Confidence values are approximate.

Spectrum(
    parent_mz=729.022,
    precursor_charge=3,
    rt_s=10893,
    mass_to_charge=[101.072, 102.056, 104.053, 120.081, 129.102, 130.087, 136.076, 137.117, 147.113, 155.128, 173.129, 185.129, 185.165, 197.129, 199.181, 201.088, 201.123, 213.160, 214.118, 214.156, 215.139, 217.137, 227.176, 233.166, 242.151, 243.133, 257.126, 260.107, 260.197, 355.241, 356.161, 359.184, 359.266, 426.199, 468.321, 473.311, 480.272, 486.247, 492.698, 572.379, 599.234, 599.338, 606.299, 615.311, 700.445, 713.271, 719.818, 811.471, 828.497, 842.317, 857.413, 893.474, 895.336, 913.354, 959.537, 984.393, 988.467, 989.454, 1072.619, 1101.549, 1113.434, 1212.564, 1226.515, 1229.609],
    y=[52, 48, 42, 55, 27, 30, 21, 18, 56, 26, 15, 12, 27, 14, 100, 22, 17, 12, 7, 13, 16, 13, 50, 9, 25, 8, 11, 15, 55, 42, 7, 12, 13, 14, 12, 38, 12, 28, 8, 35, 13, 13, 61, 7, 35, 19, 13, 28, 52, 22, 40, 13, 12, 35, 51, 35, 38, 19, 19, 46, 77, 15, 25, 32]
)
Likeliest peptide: PGVGN(+0.98)GDDEAAELMQQVNVLK (firm, 99%)
Intensity explained: 52% | Bond coverage: 13 of 20 | Protein match: Microtubule-associated protein RP/EB family member 1 (MAPRE1, Q15691) | Protein positions: 184-204 | Observed mass: 2184.044 Da | Order not fixed by the main ion series: P1-N5, G6-D8
Matched peaks: y1+ +K (147.11), y2+ +L (260.20), y3+ +V (359.27), y4+ +N (473.31), y5+ +V (572.38), y7+ +QQ (828.50), y8+ +M (959.54), y8++ (480.27), y9+ +L (1072.62), b5+ (426.20), b8+ +GDD (713.27), b9+ +E (842.32), b10+ +A (913.35), b11+ +A (984.39), b12+ +E (1113.43), b13+ +L (1226.52), y1-H2O+ (129.10), y1-NH3+ (130.09), y7-NH3+ (811.47), b10-H2O+ (895.34), VL-CO internal (185.17), EA internal (201.09), VL internal (213.16), VN internal (214.12), EL-CO internal (215.14), EL internal (243.13), QQ internal (257.13), MQ internal (260.11), imm(Q) (101.07), imm(E) (102.06), imm(M) (104.05)

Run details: Origin (species): Homo sapiens. Fragmentation mode: HCD.